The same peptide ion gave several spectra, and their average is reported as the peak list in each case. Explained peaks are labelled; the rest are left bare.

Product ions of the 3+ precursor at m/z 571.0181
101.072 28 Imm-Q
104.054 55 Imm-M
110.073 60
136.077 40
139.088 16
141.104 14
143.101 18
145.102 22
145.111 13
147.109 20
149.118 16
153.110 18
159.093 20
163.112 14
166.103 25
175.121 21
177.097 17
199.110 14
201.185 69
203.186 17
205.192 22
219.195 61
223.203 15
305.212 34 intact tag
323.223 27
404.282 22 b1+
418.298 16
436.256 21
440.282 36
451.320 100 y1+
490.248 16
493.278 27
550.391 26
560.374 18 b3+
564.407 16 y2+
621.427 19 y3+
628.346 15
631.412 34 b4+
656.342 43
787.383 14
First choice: [+304.2054]-VVGAVTQMGLK[+304.2054]
How sure: 99%
Share of listed intensity explained: 30%
Protein: tRNA uridine 5-carboxymethylaminomethyl modification enzyme MnmG (mnmG, P0A6U3)
Location: 135-145

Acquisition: The origin of the sample is Escherichia coli. Fragmentation was carried out by HCD.